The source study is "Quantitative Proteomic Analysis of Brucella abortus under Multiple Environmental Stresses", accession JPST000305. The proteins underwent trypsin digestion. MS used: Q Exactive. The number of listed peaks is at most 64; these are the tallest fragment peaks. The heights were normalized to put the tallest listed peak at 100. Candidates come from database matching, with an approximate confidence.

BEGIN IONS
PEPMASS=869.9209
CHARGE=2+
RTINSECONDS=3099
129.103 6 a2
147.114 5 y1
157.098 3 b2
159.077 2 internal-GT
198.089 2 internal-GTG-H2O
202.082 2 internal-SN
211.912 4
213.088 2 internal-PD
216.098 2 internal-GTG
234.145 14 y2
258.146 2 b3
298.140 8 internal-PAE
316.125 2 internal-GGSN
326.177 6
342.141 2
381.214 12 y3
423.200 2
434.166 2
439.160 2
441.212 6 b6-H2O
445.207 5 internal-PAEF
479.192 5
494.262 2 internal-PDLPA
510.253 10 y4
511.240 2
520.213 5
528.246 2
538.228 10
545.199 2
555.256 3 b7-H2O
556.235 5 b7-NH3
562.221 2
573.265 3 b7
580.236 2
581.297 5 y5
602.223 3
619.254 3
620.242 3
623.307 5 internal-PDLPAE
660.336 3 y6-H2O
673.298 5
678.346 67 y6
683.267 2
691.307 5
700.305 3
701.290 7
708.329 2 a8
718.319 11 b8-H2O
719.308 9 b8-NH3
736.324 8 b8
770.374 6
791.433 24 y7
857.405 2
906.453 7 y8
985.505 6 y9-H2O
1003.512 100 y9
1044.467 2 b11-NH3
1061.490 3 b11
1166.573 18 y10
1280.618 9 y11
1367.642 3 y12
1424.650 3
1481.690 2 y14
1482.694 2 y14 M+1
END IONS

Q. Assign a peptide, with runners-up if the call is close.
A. VGTGGSNYPDLPAEFSK
Chance of being right: 99%

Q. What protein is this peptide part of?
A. Probable peptidyl-prolyl cis-trans isomerase (ppi, Q57D43), residues 100 to 116.

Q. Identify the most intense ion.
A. m/z 1003.512 represents y9, namely the last 9 residues (PDLPAEFSK), charge 1+.